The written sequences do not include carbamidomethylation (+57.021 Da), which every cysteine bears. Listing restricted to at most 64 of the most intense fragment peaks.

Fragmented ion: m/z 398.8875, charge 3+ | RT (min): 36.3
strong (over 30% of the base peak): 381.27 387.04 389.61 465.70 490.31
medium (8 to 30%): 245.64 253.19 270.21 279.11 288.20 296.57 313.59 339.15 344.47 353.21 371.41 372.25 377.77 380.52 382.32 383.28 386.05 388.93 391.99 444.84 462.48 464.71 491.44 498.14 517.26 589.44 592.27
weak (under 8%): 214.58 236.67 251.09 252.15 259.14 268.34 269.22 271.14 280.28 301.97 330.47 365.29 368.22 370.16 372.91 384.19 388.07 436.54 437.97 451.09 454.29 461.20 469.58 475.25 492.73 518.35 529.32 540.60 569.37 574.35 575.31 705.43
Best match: HELE(-18.01)TLQKSK
Confidence: 0.45
Alternative assignments: HELET(-18.01)LQKSK (confidence 0.40); something else (confidence 0.15)
Species: Mus musculus; Observed mass: 1193.641 Da
Explained peaks (top candidate): y4 490.31, y8^2 464.71, y9^2 529.32, b5 592.27, b5^2 296.57, b6 705.43, b6^2 or y6^2 353.21, y4+i 491.44

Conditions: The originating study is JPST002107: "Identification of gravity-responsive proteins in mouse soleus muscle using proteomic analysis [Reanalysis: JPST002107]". The sample was obtained from Mus musculus. Experimental condition: strain: C57BL/6J; material: soleus muscle; treatment: hindlimb unloading. Protease: trypsin. Data acquired on LTQ Orbitrap Elite. Fragment m/z values are accurate only to about 0.5.